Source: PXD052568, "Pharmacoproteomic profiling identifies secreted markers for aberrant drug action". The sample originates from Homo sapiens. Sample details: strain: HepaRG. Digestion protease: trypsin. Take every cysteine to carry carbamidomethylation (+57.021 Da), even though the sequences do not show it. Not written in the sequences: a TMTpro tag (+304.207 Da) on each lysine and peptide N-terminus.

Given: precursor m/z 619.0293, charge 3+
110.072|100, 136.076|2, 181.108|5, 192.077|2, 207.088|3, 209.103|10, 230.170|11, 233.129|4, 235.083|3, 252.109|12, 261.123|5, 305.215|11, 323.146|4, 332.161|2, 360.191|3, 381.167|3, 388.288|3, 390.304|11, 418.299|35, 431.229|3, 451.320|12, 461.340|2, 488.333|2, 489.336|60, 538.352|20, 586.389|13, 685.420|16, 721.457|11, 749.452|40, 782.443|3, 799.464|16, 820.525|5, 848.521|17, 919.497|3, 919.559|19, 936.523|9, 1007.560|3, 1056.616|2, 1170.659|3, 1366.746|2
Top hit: IAPYVAHNFSK (almost certain, 99%)
Error: +0.6 ppm
Explained intensity: 94%
Bonds covered: 10 of 10
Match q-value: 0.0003
Organism: Homo sapiens
Neutral mass: 1854.066 Da
Ions assigned: 110.072: H immonium, 489.336: b2, 749.452: b4, 418.299: b1, 538.352: y2, 919.559: b6, 848.521: b5, 799.464: y4, 685.420: y3, 586.389: b3, 451.320: y1, 252.109: int HN, 390.304: a1, 721.457: a4, 305.215: tag ion, 209.103: int AH, 936.523: y5, 261.123: int PY, 181.108: int AH-28, 820.525: a5, 323.146: int AHN, 233.129: int PY-28, 1170.659: b8, 360.191: int PYV, 431.229: int APYV, 782.443: y4-17, 919.497: y5-17, 1007.560: y6, 332.161: int APY, 1056.616: b7, 1366.746: y9, 136.076: Y immonium, 461.340: a2